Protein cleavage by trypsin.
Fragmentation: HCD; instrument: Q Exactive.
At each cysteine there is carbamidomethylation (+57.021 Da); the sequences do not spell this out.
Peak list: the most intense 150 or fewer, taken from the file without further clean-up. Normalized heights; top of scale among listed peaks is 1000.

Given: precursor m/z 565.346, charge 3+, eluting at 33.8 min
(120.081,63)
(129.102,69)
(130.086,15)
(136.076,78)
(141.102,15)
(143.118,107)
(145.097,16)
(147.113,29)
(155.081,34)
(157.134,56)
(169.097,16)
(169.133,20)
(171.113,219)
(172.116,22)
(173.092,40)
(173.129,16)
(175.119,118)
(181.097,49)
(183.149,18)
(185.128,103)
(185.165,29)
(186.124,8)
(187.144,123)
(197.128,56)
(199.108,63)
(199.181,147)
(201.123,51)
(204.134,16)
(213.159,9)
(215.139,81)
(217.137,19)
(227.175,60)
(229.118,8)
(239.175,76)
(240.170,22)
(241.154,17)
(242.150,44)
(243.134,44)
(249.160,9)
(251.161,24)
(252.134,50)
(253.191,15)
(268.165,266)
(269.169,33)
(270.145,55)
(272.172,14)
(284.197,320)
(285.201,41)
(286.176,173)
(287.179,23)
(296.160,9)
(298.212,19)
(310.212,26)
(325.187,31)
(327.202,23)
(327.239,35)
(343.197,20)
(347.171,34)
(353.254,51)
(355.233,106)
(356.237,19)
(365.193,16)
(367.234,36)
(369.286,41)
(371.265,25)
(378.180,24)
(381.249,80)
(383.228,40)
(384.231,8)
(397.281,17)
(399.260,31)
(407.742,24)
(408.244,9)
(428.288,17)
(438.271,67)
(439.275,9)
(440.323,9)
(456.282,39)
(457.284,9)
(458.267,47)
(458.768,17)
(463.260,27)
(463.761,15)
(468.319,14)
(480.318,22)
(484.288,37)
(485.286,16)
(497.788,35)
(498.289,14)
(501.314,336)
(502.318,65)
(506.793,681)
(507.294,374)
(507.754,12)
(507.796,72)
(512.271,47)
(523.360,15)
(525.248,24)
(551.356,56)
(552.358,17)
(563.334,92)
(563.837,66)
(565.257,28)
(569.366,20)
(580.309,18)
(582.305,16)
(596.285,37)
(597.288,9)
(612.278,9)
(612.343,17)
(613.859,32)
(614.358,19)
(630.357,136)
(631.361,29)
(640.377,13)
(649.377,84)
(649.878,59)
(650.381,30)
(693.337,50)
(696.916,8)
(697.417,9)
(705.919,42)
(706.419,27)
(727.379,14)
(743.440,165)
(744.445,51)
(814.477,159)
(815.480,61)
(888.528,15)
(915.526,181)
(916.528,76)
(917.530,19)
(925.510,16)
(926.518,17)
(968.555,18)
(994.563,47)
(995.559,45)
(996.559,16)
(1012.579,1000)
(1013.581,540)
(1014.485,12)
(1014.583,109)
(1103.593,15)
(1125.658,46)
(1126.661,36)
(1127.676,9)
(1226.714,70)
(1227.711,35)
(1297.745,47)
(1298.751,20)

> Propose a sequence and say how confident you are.
IGIIATLPTALEPTKR
How sure: confident

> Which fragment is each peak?
- a2, 143.118
- internal AT-CO, 145.097
- internal AT-H2O, 155.081
- internal IA-CO, 157.134
- b2, 171.113
- b2 isotope, 172.116
- internal AT, 173.092
- y1, 175.119
- internal PT-H2O, 181.097
- internal IA, 185.128
- internal TL-CO, 187.144
- internal TL-H2O, 197.128
- internal PT, 199.108
- internal II-CO, 199.181
- internal TL, 215.139
- internal II, 227.175
- internal LE, 243.134
- y4²⁺, 251.161
- internal PTA-H2O, 252.134
- internal IAT-H2O, 268.165
- internal IAT-H2O isotope, 269.169
- internal PTA, 270.145
- b3, 284.197
- y2-H2O, 285.201
- internal IAT, 286.176
- internal IAT isotope, 287.179
- internal IIA, 298.212
- internal PTK, 327.202
- internal GIIA, 355.233
- internal GIIA isotope, 356.237
- a4, 369.286
- internal ATLP, 383.228
- internal ATLP isotope, 384.231
- b4, 397.281
- internal IIAT, 399.260
- y7²⁺, 407.742
- y7²⁺ isotope, 408.244
- a5, 440.323
- y8²⁺, 458.267
- y8²⁺ isotope, 458.768
- b5, 468.319
- y4-NH3, 484.288
- y9-H2O²⁺, 497.788
- y9-H2O²⁺ isotope, 498.289
- y4, 501.314
- y4 isotope, 502.318
- y9²⁺, 506.793
- y9²⁺ isotope, 507.294
- y9²⁺ 2nd isotope, 507.796
- internal PTALE, 512.271
- b6-H2O, 551.356
- b6-H2O isotope, 552.358
- y10²⁺, 563.334
- y10²⁺ isotope, 563.837
- b6, 569.366
- y5-H2O, 612.343
- y11²⁺, 613.859
- y11²⁺ isotope, 614.358
- y5, 630.357
- y5 isotope, 631.361
- y12-H2O²⁺, 640.377
- y12²⁺, 649.377
- y12²⁺ isotope, 649.878
- y12²⁺ 2nd isotope, 650.381
- y13-H2O²⁺, 696.916
- y13-H2O²⁺ isotope, 697.417
- y13²⁺, 705.919
- y13²⁺ isotope, 706.419
- y6, 743.440
- y6 isotope, 744.445
- y7, 814.477
- y7 isotope, 815.480
- y8, 915.526
- y8 isotope, 916.528
- y8 2nd isotope, 917.530
- y9-H2O, 994.563
- y9-H2O isotope, 995.559
- y9-H2O 2nd isotope, 996.559
- y9, 1012.579
- y9 isotope, 1013.581
- y9 2nd isotope, 1014.583
- y10, 1125.658
- y10 isotope, 1126.661
- y11, 1226.714
- y11 isotope, 1227.711
- y12, 1297.745
- y12 isotope, 1298.751